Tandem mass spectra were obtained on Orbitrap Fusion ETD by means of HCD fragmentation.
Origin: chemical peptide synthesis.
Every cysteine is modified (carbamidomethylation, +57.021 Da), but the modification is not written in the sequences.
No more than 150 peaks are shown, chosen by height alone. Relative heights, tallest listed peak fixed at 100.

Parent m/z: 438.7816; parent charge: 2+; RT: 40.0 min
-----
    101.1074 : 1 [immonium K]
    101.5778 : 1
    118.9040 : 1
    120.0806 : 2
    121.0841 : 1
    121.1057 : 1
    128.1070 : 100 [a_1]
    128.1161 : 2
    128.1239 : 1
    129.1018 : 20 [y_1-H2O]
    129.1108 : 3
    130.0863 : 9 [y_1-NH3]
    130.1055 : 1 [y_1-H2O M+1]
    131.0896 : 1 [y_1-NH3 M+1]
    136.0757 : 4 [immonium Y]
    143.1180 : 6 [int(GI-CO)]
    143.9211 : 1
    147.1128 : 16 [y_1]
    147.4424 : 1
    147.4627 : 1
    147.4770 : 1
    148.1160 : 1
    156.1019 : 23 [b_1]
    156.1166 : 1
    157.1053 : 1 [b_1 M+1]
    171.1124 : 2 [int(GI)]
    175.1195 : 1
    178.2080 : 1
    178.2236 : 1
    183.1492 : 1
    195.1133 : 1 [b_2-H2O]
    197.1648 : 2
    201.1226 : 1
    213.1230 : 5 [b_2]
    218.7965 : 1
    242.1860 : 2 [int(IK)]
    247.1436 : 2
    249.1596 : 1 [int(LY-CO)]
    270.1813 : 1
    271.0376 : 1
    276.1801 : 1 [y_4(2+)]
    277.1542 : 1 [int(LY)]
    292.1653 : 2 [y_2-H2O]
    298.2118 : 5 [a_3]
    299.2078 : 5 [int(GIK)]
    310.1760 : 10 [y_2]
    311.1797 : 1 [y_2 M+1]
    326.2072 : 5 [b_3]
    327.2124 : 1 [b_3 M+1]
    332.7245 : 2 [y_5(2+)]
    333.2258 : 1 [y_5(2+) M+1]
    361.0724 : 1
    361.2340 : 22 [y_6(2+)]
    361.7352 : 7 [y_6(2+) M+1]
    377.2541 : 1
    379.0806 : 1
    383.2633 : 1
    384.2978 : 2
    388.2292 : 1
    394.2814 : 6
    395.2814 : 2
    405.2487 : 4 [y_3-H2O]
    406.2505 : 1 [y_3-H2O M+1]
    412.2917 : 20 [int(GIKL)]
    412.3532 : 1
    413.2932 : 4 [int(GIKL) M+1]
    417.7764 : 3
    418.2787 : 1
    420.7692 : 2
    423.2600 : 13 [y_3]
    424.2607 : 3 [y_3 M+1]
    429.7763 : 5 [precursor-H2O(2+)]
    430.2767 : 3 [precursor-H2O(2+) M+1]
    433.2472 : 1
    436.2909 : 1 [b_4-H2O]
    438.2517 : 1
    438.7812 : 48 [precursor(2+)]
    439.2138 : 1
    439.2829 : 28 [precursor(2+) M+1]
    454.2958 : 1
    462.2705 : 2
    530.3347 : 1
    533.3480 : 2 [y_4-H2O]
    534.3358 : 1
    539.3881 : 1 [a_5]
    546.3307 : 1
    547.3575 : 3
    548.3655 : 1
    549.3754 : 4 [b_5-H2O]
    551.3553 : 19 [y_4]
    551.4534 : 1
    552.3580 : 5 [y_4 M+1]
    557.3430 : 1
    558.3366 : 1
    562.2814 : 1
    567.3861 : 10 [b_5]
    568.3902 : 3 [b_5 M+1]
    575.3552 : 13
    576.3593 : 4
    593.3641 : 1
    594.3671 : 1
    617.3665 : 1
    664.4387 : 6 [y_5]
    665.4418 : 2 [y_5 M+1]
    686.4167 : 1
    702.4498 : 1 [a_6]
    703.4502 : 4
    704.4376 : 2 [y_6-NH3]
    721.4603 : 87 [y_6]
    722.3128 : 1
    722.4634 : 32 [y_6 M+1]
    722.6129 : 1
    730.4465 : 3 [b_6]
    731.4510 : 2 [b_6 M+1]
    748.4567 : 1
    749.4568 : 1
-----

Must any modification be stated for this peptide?
Yes, the peptide bears acetylation on the N-terminus.

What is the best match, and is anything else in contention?
(+42.01)-IGIKLYK - probable

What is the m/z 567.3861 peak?
m/z 567.3861 is identified as b_5, representing the first 5 residues (IGIKL), charge 1+.

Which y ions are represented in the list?
y1, y2, y3, y4, y5 and y6.